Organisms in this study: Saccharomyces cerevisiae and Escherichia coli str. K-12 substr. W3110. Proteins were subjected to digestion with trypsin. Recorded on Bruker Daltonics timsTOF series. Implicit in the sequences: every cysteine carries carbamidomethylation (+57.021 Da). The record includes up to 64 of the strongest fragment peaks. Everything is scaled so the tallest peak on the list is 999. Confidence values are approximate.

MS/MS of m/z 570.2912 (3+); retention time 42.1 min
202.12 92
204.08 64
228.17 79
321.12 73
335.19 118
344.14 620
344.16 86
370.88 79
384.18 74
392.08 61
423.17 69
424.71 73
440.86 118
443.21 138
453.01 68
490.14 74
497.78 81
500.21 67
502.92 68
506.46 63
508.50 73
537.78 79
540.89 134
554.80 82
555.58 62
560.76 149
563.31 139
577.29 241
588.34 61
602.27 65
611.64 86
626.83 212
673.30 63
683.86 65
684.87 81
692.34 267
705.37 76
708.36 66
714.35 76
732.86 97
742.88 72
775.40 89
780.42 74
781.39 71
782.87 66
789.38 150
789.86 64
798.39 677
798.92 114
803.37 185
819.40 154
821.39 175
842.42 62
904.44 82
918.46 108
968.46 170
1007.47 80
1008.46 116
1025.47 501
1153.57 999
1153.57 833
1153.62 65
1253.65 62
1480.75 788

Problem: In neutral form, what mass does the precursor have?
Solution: In daltons, 1707.852, from (m/z − 1.00728) × 3.

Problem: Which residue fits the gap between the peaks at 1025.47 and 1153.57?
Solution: The separation is 128.10, consistent with lysine (K) at residue mass 128.09.

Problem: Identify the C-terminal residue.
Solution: Lysine, K.

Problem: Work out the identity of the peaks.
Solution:
335.19 y3+
563.31 y5+
692.34 y6+
821.39 y7+
968.46 y8+
1025.47 y9+
1153.57 y10+
577.29 y10++
626.83 y11++
1480.75 y13+
798.39 y14++
344.14 b3+
803.37 y7-H2O+
1007.47 y9-H2O+
1008.46 y9-NH3+
789.38 y14-H2O++
228.17 int VK
443.21 int DDLV

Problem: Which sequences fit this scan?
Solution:
  IDDLVKGFEELDTSK, 0.99

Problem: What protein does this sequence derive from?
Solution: 2-dehydro-3-deoxyphosphooctonate aldolase (kdsA, Q8XDE7, Escherichia coli), residues 270 to 284.

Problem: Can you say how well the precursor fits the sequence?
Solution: The error is -2.9 ppm, given a calculated m/z of 570.2928.

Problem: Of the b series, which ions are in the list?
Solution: b3.